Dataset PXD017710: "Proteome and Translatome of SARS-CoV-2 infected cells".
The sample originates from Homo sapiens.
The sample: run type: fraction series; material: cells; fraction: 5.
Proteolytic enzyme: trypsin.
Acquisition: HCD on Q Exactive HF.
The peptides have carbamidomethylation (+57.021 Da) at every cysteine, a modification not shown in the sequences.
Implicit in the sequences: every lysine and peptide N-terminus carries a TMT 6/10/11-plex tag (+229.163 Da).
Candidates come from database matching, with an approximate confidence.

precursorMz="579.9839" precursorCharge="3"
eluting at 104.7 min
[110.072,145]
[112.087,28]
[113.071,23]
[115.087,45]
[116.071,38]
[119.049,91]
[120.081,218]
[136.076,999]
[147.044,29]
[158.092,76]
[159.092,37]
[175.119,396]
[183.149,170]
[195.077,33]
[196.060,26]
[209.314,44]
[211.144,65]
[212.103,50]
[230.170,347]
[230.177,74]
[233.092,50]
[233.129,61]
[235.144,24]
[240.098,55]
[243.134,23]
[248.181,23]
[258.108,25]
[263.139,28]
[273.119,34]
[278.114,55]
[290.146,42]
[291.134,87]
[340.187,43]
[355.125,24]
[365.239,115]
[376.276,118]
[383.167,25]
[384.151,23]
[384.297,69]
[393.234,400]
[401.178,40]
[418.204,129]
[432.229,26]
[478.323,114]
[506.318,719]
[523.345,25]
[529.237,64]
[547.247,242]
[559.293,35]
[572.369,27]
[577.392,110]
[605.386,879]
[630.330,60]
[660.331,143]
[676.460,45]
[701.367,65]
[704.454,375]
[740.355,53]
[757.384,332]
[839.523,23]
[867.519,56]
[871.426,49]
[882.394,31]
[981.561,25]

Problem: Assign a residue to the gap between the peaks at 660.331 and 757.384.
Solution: The peaks are 97.053 apart, matching proline (P) with residue mass 97.053.

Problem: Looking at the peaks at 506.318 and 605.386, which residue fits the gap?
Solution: A gap of 99.068 fits valine (V), residue mass 99.068.

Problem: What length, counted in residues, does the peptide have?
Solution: Peptide length = 12 residues.

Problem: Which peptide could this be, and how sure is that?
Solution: YLVVYNPLEQDR
P(correct): 99%

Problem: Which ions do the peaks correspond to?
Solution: 175.12 [y1], 290.15 [y2], 418.20 [y3], 547.25 [y4], 660.33 [y5], 757.38 [y6], 871.43 [y7], 393.23 [b1], 506.32 [b2], 605.39 [b3], 704.45 [b4], 867.52 [b5], 981.56 [b6], 158.09 [y1-NH3], 273.12 [y2-NH3], 401.18 [y3-NH3], 529.24 [y4-H2O], 740.36 [y6-NH3], 365.24 [a1], 478.32 [a2], 577.39 [a3], 676.46 [a4], 839.52 [a5], 183.15 [int(PL-CO)], 211.14 [int(PL)], 212.10 [int(NP)], 235.14 [int(VY-CO)], 240.10 [int(EQ-H2O)], 243.13 [int(LE)], 258.11 [int(EQ)], 263.14 [int(VY)], 278.11 [int(YN)], 340.19 [int(PLE)], 112.09 [R-NH3 immonium], 136.08 [Y immonium], 230.17 [cleaved tag]